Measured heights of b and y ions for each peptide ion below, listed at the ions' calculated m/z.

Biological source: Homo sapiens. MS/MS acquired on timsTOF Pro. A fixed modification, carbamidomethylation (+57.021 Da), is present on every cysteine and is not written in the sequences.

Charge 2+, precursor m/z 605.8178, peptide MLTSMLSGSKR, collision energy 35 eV
1079.5878 | 77 "y10"
1036.5166 | 87 "b10"
966.5037 | 78 "y9"
865.4560 | 83 "y8"
778.4240 | 64 "y7"
647.3835 | 78 "y6"
534.2994 | 100 "y5"
447.2674 | 83 "y4"
433.2115 | 100 "b4"

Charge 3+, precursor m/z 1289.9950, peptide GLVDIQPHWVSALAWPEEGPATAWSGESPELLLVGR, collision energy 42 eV
1487.8005 | 28 "b14"
1191.0923 | 50 "y22(2+)"
1098.0526 | 20 "y21(2+)"
1043.5233 | 81 "b19(2+)"
896.5564 | 67 "y8"
891.9729 | 68 "y17(2+)"
837.4435 | 66 "b15(2+)"
557.3770 | 97 "y5"
444.2929 | 100 "y4"

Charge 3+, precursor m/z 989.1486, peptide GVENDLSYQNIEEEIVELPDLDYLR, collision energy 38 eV
1232.6521 | 17 "y10"
1133.5837 | 38 "y9"
1006.4476 | 65 "b9"
1004.5411 | 66 "y8"
980.4991 | 100 "y16(2+)"
891.4570 | 51 "y7"
878.3890 | 45 "b8"
715.3257 | 66 "b7"
679.3774 | 51 "y5"
628.2937 | 14 "b6"
515.2096 | 85 "b5"
502.7742 | 56 "y8(2+)"

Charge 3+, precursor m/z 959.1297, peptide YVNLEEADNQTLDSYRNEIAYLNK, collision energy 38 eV
1308.1167 | 79 "b22(2+)"
1250.1035 | 100 "y21(2+)"
1193.5615 | 69 "y20(2+)"
1134.5244 | 79 "b19(2+)"
1129.0402 | 41 "y19(2+)"
1064.5189 | 83 "y18(2+)"
1029.0004 | 59 "y17(2+)"
971.4869 | 35 "y16(2+)"
850.4361 | 55 "y14(2+)"
748.3512 | 41 "b6"
743.3702 | 76 "y12(2+)"
608.3402 | 59 "y5"
490.2660 | 55 "b4"
377.1819 | 37 "b3"
263.1390 | 70 "b2"

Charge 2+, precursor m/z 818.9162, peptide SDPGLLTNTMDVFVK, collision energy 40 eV
1337.7134 | 31 "y12"
1280.6919 | 55 "y11"
1167.6078 | 60 "y10"
1054.5238 | 40 "y9"
953.4761 | 19 "y8"
738.3855 | 59 "y6"
684.3563 | 52 "b7"
583.3086 | 54 "b6"
492.3181 | 100 "y4"
470.2245 | 72 "b5"
393.2496 | 19 "y3"
357.1405 | 65 "b4"